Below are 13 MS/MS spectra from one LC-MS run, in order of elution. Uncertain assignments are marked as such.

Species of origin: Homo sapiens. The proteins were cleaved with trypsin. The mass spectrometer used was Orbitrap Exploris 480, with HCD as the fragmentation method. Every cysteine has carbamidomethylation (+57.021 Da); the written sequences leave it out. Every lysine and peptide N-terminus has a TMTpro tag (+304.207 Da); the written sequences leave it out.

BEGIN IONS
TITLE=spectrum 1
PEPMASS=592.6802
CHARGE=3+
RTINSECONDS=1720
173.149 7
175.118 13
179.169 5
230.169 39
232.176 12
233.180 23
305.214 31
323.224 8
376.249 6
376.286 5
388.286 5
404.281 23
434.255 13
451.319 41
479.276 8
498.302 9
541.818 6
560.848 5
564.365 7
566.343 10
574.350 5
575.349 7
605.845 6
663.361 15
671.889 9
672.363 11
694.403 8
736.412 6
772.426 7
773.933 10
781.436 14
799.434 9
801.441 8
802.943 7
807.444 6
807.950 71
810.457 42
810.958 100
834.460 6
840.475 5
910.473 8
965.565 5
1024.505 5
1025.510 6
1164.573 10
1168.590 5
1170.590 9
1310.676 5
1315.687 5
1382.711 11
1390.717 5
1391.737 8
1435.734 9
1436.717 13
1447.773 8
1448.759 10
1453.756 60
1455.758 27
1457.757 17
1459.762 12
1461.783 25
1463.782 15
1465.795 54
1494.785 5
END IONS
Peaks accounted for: y1 +K at 451.32, y2 +D at 566.34, y3 +Q at 694.40, y4 +S at 781.44, y5 +E at 910.47, y6^2 +K at 671.89, b1 +E at 434.26, b3^2 +KE at 498.30, b4^2 +S at 541.82, b5^2 +Q at 605.85, b6^2 +D at 663.36, tag ion at 305.21
Leading candidate: EKESQDK, 0.90
PTMs: only the fixed ones | Precursor error: -3.3 ppm | Observed mass: 1775.019 Da

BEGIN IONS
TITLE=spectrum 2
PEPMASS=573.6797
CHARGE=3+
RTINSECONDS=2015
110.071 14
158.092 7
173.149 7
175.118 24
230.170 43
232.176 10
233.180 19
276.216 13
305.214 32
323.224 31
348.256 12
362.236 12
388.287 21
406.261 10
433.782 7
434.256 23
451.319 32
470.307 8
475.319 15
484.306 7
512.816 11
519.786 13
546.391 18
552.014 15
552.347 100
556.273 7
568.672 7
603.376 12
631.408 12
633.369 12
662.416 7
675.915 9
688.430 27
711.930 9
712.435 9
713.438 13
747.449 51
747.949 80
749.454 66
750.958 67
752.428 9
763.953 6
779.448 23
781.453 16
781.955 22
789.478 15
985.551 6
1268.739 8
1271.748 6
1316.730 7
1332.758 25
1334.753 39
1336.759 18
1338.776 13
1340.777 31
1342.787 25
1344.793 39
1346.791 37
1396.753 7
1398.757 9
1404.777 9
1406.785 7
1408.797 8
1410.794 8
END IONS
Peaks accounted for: y1 +K at 451.32, y4 +GPM[+15.9949] at 752.43, b1 +E at 434.26, b2^2 +K at 433.78, b3^2 +T at 484.31, b4^2 +G at 512.82, y3-64 at 631.41, y4-64 at 688.43, y5-64 at 789.48, a1 at 406.26, precursor-64^3 at 552.35, tag ion at 305.21
Leading candidate: EKTGPM[+15.9949]K, 0.98
PTMs: oxidation on M6 | Precursor error: -2.6 ppm | Observed mass: 1718.017 Da

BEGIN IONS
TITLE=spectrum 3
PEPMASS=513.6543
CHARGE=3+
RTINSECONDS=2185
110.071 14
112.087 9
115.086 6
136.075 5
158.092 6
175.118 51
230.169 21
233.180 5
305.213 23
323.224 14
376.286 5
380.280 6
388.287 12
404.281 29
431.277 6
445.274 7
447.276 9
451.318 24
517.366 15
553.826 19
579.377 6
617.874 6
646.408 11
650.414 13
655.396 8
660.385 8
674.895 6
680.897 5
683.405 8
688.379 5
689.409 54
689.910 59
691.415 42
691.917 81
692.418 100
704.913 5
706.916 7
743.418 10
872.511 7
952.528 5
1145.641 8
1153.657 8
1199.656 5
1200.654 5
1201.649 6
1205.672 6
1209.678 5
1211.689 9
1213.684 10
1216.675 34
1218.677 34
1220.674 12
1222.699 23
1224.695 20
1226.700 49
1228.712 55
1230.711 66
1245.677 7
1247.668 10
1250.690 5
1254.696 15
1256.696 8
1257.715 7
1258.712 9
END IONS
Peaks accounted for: y1 +K at 451.32, y2 +Q at 579.38, y3 +A at 650.41, y5^2 +SR at 447.28, b1 +V at 404.28, b2 +I at 517.37, b3 +E at 646.41, b5^2 +SR at 445.27, b5-17 at 872.51, a1 at 376.29, R-17 immonium at 112.09, tag ion at 305.21
Leading candidate: VIESRAQK, 0.90
PTMs: only the fixed ones | Precursor error: -1.7 ppm | Observed mass: 1537.941 Da

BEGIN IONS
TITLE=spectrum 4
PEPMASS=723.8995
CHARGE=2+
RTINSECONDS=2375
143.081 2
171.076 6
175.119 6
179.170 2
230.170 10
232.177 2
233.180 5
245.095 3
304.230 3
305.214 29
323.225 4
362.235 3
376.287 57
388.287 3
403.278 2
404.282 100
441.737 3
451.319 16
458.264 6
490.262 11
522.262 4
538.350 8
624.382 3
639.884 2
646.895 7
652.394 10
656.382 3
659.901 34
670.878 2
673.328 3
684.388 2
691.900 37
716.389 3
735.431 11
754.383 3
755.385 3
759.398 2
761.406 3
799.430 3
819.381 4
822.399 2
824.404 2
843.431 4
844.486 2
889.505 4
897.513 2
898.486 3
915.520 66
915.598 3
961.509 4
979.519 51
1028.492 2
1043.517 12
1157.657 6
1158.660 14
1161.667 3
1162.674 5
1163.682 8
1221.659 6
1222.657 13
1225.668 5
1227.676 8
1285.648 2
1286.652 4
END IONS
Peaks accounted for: y1 +K at 451.32, y2 +S at 538.35, y3 +N at 652.39, y4 +M[+15.9949] at 799.43, y6 +PM[+15.9949] at 1043.52, y6^2 at 522.26, b1 +V at 404.28, y4-64 at 735.43, y6-64 at 979.52, y6-64^2 at 490.26, a1 at 376.29, precursor-64^2 at 691.90, tag ion at 305.21
Leading candidate: VPM[+15.9949]M[+15.9949]NSK, 0.99
PTMs: oxidation on M3 and oxidation on M4 | Precursor error: -1.6 ppm | Observed mass: 1445.784 Da

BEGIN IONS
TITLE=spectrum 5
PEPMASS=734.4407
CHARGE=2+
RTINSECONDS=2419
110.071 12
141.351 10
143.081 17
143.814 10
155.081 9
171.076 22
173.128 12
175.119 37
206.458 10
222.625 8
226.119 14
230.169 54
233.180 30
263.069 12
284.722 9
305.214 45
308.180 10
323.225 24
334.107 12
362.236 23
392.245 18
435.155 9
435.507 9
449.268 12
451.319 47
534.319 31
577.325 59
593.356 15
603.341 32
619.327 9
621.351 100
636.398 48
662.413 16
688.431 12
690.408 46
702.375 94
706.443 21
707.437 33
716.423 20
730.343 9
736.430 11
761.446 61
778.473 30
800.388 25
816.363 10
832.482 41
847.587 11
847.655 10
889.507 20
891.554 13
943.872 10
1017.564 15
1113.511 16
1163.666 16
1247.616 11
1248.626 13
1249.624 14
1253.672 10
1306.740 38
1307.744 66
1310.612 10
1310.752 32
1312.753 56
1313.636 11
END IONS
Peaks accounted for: y1 +K at 451.32, y3 +GQ at 636.40, y4 +A at 707.44, y5 +A at 778.47, y6 +L at 891.55, b1 +G at 362.24, b2 +S at 449.27, b3 +Q at 577.33, b4 +L at 690.41, b5 +A at 761.45, b6 +A at 832.48, b7 +G at 889.51, b8 +Q at 1017.56, a4 at 662.41, tag ion at 305.21
Leading candidate: GSQLAAGQK, 0.99
PTMs: only the fixed ones | Precursor error: -2.3 ppm | Observed mass: 1466.867 Da

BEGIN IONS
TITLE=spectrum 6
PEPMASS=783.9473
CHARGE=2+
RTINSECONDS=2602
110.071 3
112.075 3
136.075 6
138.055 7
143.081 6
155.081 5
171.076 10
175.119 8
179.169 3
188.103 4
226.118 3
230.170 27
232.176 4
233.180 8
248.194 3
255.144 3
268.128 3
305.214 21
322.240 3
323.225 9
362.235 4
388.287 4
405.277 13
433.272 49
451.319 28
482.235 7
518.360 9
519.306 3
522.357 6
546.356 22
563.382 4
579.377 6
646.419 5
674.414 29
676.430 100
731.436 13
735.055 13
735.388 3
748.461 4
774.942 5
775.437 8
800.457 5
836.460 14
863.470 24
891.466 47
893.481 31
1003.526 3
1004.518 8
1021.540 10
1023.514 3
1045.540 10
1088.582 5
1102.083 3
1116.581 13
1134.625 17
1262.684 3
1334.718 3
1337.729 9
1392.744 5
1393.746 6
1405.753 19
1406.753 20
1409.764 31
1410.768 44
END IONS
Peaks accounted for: y1 +K at 451.32, y2 +A at 522.36, y3 +G at 579.38, y4 +P at 676.43, y5 +C at 836.46, y6 +G at 893.48, y7 +Q at 1021.54, y8 +L at 1134.63, b1 +Q at 433.27, b2 +L at 546.36, b3 +Q at 674.41, b4 +G at 731.44, b5 +C at 891.47, b7 +PG at 1045.54, b8 +A at 1116.58, y7-17 at 1004.52, a1 at 405.28, a2 at 518.36, a3 at 646.42, a5 at 863.47, a8 at 1088.58, precursor-18^2 at 774.94, precursor-17^2 at 775.44, int(PG) at 155.08, int(PGA) at 226.12, tag ion at 305.21
Leading candidate: QLQGCPGAK, 0.99
PTMs: only the fixed ones | Precursor error: -2.8 ppm | Observed mass: 1565.880 Da

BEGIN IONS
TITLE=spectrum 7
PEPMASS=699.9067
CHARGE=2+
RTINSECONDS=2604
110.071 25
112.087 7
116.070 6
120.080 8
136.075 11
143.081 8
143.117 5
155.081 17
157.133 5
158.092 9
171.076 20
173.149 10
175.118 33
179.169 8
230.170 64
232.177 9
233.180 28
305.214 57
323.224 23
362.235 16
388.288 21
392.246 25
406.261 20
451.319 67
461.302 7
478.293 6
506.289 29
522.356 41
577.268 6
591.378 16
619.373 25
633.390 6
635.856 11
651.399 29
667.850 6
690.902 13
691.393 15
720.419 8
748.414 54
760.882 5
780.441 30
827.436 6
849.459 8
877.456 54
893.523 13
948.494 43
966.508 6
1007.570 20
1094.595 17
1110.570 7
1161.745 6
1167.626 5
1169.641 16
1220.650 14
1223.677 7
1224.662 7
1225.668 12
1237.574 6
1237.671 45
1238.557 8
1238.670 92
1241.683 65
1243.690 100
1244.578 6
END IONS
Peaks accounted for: y1 +K at 451.32, y2 +A at 522.36, y3 +E at 651.40, y4 +E at 780.44, y5 +L at 893.52, b2 +NS at 506.29, b3 +L at 619.37, b4 +E at 748.41, b5 +E at 877.46, b6 +A at 948.49, y3-18 at 633.39, a2 at 478.29, a3 at 591.38, a4 at 720.42, a5 at 849.46, precursor-18^2 at 690.90, precursor-17^2 at 691.39, tag ion at 305.21
Leading candidate: NSLEEAK, 0.70 / SNLEEAK, 0.25
The peaks leave doubt about the order of one residue pair.
Observed mass: 1397.799 Da

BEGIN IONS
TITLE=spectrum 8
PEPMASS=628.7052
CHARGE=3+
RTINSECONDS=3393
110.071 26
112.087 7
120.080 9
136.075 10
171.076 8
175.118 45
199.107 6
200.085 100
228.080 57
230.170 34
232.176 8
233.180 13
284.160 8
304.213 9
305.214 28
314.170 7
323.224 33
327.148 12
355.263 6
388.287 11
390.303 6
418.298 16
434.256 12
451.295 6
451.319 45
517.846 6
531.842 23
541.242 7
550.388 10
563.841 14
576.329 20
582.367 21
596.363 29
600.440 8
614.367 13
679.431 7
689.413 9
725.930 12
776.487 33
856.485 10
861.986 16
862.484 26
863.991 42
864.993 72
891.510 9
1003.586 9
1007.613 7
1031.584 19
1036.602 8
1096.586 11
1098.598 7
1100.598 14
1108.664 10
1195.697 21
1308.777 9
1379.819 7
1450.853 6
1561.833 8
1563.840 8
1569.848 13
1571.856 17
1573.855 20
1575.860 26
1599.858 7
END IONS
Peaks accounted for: y1 +R at 175.12, y2^2 +K at 304.21, y6 at 1007.61, y7 +T at 1108.66, y8 +S at 1195.70, y9 +L at 1308.78, y10 +A at 1379.82, y11 +A at 1450.85, y11^2 at 725.93, b1 +E at 434.26, b3 +AA at 576.33, b4 +L at 689.41, R-17 immonium at 112.09, tag ion at 305.21
Leading candidate: EAALSTALSEKR, 0.90
PTMs: only the fixed ones | Precursor error: -1.9 ppm | Observed mass: 1883.094 Da

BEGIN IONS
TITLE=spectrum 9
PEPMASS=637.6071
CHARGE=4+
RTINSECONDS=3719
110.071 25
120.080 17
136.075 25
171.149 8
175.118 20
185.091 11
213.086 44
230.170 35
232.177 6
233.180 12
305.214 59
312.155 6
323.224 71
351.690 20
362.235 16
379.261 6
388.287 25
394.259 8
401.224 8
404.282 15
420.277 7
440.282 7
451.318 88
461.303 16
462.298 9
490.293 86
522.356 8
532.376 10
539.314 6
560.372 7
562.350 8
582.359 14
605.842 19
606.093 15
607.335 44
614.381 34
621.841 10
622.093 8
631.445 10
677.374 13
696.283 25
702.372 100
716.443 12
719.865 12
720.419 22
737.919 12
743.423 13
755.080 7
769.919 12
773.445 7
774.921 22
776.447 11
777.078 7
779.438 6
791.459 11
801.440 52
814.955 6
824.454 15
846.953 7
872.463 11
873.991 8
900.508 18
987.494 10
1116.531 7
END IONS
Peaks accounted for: y1 +K at 451.32, y2 +Y at 614.38, y3 +E at 743.42, y4 +E at 872.46, y5 +D at 987.49, y6 +E at 1116.53, y7^2 +K at 774.92, y8^2 +V at 824.45, y9^2 +V at 873.99, b1 +G at 362.24, b2 +Q at 490.29, b4 +PD at 702.37, b5 +V at 801.44, b6 +V at 900.51, b8^2 +VK at 716.44, a2 at 462.30, a5 at 773.45, int(PD-28) at 185.09, int(PD) at 213.09, int(PDV) at 312.16, int(VK) at 532.38, int(KE) at 562.35, int(VVK) at 631.45, int(KED) at 677.37, int(VKED) at 776.45, Y immonium at 136.08, tag ion at 305.21
Leading candidate: GQPDVVVKEDEEYK, 0.99
PTMs: only the fixed ones | Precursor error: -2.2 ppm | Observed mass: 2546.399 Da

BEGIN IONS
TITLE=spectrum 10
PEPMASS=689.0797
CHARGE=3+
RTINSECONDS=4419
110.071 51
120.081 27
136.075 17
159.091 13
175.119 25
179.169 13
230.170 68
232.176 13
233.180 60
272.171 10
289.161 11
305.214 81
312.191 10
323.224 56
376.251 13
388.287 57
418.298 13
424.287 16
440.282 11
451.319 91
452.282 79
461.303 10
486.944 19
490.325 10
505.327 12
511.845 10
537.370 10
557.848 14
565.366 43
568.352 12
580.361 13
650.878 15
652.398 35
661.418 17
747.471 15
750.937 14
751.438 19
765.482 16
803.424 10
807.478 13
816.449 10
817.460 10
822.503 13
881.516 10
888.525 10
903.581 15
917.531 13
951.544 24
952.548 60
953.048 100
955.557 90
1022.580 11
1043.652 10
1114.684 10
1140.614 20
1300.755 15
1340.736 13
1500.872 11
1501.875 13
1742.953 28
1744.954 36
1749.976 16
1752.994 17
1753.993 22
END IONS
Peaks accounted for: y1 +K at 451.32, y3 +CK at 1043.65, y4 +A at 1114.68, y4^2 at 557.85, y6 +GE at 1300.76, y6^2 at 650.88, y8 +SL at 1500.87, y8^2 at 750.94, y9^2 +I at 807.48, b1 +F at 452.28, b2 +I at 565.37, b3 +S at 652.40, b4 +L at 765.48, b5 +G at 822.50, b6 +E at 951.54, b7 +A at 1022.58, b4-18 at 747.47, a1 at 424.29, a2 at 537.37, F immonium at 120.08, tag ion at 305.21, y8^2 13C at 751.44, y8 13C at 1501.88
Leading candidate: FISLGEACKK, 0.99
PTMs: only the fixed ones | Precursor error: -2.4 ppm | Observed mass: 2064.217 Da

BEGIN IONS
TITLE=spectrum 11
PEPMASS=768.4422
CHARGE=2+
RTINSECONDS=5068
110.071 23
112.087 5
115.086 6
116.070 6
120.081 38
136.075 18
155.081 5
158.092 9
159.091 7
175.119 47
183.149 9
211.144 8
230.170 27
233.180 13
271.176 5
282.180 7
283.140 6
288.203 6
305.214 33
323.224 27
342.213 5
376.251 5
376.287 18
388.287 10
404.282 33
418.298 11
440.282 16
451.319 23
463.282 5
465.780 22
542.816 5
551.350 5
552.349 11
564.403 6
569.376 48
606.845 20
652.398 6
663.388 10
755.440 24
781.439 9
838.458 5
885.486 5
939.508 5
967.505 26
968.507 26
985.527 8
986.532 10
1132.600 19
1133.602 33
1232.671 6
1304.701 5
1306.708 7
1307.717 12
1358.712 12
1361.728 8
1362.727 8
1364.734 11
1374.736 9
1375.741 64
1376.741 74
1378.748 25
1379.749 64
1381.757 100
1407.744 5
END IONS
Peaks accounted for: y1 +R at 175.12, y2 +L at 288.20, y5 +PLA at 569.38, y7 +GE at 755.44, y9 +TE at 985.53, y10 +F at 1132.60, b1 +V at 404.28, b2 +F at 551.35, b3 +T at 652.40, b4 +E at 781.44, b5 +G at 838.46, b6 +E at 967.51, y1-17 at 158.09, y2-17 at 271.18, y3-17 at 342.21, y5-17 at 552.35, y9-17 at 968.51, a1 at 376.29, a6 at 939.51, int(PLA) at 282.18, R-17 immonium at 112.09, F immonium at 120.08, tag ion at 305.21
Leading candidate: VFTEGEPLALR, 0.99
PTMs: only the fixed ones | Precursor error: +1.2 ppm | Observed mass: 1534.870 Da

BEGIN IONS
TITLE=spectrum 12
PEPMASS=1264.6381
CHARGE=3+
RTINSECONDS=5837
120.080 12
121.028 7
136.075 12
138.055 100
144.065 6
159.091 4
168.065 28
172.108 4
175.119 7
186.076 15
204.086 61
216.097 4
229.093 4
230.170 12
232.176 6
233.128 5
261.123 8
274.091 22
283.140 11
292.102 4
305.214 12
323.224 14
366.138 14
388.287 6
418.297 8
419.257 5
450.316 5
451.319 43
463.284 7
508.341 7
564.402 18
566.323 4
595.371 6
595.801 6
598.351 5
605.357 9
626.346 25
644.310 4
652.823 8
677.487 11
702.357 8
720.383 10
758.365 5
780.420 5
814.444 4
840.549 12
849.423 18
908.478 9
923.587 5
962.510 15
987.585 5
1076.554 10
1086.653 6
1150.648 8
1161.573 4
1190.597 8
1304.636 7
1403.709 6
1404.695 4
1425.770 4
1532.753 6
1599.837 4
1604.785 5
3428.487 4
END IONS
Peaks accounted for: y1 +K at 451.32, y2 +L at 564.40, y3 +L at 677.49, y4 +Y at 840.55, y5 +M[+15.9949] at 987.59, y6 +Y at 1150.65, y8 +FQ at 1425.77, y10 +SS at 1599.84, b1 +N at 419.26, b3 +SV at 605.36, b4 +D at 720.38, b5 +E at 849.42, b6 +L at 962.51, b7 +N at 1076.55, b8 +N at 1190.60, b9 +N at 1304.64, b10 +V at 1403.71, b11 +E at 1532.75, y5-64 at 923.59, y6-64 at 1086.65, F immonium at 120.08, Y immonium at 136.08, tag ion at 305.21
Leading candidate: NSVDELNNNVEAVSQTSSSSFQYM[+15.9949]YLLK, 0.99
PTMs: oxidation on M24 | Precursor error: +1.8 ppm | Observed mass: 3790.892 Da

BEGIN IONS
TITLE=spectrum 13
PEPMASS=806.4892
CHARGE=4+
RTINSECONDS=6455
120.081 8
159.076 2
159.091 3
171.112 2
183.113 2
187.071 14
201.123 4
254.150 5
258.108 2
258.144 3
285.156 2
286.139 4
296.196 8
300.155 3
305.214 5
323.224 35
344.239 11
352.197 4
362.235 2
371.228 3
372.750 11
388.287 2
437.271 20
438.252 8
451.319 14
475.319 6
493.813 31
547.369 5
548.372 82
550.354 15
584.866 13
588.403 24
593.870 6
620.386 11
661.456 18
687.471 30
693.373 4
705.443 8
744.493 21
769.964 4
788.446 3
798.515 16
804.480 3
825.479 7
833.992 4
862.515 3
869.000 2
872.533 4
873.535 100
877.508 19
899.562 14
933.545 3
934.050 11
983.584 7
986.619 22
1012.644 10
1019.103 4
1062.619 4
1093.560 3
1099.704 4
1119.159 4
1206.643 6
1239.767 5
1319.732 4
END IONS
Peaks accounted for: y1 +K at 451.32, y2 +P at 548.37, y3 +L at 661.46, y4 +H at 798.52, y5 +T at 899.56, y6 +L at 1012.64, y8 +NI at 1239.77, y8^2 at 620.39, y10^2 +GI at 705.44, y11^2 +E at 769.96, y12^2 +Q at 833.99, y13^2 +S at 877.51, y14^2 +L at 934.05, y15^2 +V at 983.58, y16^2 +A at 1019.10, y17^2 +S at 1062.62, y18^2 +L at 1119.16, b1 +G at 362.24, b2 +L at 475.32, b3 +L at 588.40, b4 +V at 687.47, b5 +G at 744.49, b6 +E at 873.54, b7 +I at 986.62, b8 +L at 1099.70, y12-17^2 at 825.48, y13-17^2 at 869.00, int(SA) at 159.08, int(AV) at 171.11, int(LS-18) at 183.11, int(GE) at 187.07, int(LS) at 201.12, int(QE) at 258.11, int(SAV) at 258.14, int(GIN) at 285.16, int(VGE) at 286.14, int(GEI) at 300.16, int(LTH) at 352.20, int(LSAV) at 371.23, tag ion at 305.21
Leading candidate: GLLVGEILSAVLSQEGINILTHLPK, 0.99
PTMs: only the fixed ones | Precursor error: +0.9 ppm | Observed mass: 3221.928 Da